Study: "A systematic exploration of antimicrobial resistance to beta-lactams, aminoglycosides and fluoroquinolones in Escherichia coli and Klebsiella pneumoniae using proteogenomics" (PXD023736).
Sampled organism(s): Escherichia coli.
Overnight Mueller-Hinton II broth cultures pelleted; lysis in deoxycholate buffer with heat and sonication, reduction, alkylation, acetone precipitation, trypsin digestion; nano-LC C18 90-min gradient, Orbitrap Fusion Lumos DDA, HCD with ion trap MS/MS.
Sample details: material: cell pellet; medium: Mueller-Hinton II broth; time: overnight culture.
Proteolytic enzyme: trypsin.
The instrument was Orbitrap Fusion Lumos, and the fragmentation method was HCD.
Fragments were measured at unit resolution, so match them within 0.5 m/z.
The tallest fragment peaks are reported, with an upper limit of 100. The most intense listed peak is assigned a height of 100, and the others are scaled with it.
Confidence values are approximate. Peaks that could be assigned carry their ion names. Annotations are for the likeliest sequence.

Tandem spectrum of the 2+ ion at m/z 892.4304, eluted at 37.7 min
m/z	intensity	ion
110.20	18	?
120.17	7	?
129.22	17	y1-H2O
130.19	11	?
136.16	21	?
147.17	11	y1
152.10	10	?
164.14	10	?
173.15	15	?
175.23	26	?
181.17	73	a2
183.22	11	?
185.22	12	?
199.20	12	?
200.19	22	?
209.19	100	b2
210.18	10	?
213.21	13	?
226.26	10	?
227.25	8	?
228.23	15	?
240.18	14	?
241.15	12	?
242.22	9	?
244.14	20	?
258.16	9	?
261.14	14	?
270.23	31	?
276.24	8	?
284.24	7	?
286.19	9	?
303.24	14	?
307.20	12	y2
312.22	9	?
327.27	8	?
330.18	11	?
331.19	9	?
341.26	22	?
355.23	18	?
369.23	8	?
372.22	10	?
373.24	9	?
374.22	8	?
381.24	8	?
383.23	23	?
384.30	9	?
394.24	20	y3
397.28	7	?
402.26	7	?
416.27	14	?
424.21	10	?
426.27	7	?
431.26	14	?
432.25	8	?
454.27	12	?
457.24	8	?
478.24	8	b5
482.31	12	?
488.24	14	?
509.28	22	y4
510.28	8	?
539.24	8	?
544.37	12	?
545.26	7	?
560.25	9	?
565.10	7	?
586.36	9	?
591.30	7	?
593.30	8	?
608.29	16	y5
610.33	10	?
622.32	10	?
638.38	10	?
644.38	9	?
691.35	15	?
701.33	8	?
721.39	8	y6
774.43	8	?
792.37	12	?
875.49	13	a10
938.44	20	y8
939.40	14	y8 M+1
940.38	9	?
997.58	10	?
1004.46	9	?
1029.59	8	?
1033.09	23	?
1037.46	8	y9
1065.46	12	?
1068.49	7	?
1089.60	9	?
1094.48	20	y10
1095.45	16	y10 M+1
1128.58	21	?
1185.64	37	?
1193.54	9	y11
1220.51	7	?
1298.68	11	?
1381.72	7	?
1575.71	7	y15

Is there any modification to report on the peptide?
Yep: carbamidomethylation on C11 and carbamidomethylation on C16.

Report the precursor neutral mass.
With 1.00728 as the proton mass, (m/z − 1.00728) × 2 = 1782.846 Da.

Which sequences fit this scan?
HAPGDLVGVGC(+57.02)IVDSC(+57.02)K
Match confidence: 0.99

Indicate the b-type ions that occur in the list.
b2 and b5.

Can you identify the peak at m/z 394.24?
The signal at m/z 394.24 corresponds to y3, namely the last 3 residues (SCK), charge 1+.